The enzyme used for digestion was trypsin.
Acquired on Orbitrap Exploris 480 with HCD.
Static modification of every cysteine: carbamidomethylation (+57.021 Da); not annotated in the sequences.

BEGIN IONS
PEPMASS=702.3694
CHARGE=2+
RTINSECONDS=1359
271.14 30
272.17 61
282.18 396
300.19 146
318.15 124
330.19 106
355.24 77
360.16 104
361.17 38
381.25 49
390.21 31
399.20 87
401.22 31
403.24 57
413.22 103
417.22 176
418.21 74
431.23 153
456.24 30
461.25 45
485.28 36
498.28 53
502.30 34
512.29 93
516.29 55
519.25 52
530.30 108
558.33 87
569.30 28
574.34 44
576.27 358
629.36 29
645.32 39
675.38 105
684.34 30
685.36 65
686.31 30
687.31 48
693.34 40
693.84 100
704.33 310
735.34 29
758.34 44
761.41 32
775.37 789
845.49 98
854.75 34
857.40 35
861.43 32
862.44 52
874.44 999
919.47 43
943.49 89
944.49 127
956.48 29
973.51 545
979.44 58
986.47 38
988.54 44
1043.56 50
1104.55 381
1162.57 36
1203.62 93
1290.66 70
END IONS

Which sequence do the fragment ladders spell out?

Neutral precursor mass: 1402.724 Da, from m/z 702.3694 at charge 2+.

Starting from water plus a proton (19.018), the y series reads from the C-terminus:
y 418.21: +399.19 = an unresolved gap
y 519.25: +101.04 = T
y 576.27: +57.02 = G
y 704.33: +128.06 = Q
y 775.37: +71.04 = A
y 874.44: +99.07 = V
y 973.51: +99.07 = V
y 1104.55: +131.04 = M
y 1203.62: +99.07 = V
y 1290.66: +87.04 = S
Taking the last y ion from MH+ leaves 113.07 = L/I

b series, N-terminal end first, starting from the mass of a proton (1.007):
b 300.19: +299.18 = a gap that fits L/I + W (order open)
b 431.23: +131.04 = M
b 530.30: +99.07 = V
b 1043.56: +513.26 = an unresolved gap
MH+ minus water minus the last b ion: 342.16 = a gap that fits R + W (order open)

Across the two ladders, b 1043.56 to the complement of y 418.21: 57.03 = G

Putting the steps together: LSVMVVAQGTG(342.16 Da). This is not a full sequence. L = Leu or Ile.

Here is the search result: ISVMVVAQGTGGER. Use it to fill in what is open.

342.16 = GER (calculated 342.165)
Total: 1402.724 Da calculated, 1402.724 Da from the precursor.

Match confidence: confident
Marked peaks: 418.21 y4+; 519.25 y5+; 576.27 y6+; 704.33 y7+; 775.37 y8+; 874.44 y9+; 973.51 y10+; 1104.55 y11+; 1203.62 y12+; 1290.66 y13+; 300.19 b3+; 431.23 b4+; 530.30 b5+; 1043.56 b11+; 687.31 y7-NH3+; 758.34 y8-NH3+; 857.40 y9-NH3+; 956.48 y10-NH3+; 282.18 b3-H2O+; 413.22 b4-H2O+; 512.29 b5-H2O+; 403.24 a4+; 318.15 internal-SVM; 330.19 internal-VMV; 417.22 internal-SVMV